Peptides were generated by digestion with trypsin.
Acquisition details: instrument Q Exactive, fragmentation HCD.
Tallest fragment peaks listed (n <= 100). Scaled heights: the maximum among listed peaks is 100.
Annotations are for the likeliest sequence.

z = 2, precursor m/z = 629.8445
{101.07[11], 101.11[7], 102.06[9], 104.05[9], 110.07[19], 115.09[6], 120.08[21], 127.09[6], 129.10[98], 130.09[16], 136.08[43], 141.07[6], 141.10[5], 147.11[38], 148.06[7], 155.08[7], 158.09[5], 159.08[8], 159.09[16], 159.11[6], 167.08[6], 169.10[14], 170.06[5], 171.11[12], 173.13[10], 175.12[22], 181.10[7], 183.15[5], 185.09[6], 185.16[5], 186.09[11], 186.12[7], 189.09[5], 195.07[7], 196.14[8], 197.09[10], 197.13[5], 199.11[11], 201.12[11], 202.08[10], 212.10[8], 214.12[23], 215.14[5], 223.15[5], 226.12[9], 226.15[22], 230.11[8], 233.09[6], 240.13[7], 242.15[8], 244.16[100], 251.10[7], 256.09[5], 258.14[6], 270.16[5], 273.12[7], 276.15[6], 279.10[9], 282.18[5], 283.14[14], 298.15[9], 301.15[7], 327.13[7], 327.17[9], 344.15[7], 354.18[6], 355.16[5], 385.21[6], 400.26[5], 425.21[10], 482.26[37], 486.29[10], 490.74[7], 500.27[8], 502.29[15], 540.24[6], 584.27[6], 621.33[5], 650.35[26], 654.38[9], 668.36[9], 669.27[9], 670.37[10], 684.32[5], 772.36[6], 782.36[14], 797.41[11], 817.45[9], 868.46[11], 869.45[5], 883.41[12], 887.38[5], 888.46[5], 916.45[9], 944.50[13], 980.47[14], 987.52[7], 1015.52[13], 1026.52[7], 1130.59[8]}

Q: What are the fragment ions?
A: a1 (101.11), immonium E (102.06), y1-H2O (129.10), y1-NH3 (130.09), y1 (147.11), immonium W (159.09), y2-H2O (226.15), y2 (244.16), b2-NH3 (298.15), y4 (400.26), precursor-NH3++ (621.33), a8 (888.46), b8 (916.45), y9 (944.50), b9 (1015.52), y10 (1130.59)

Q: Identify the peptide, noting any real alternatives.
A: KWSNTELGVPK - almost certain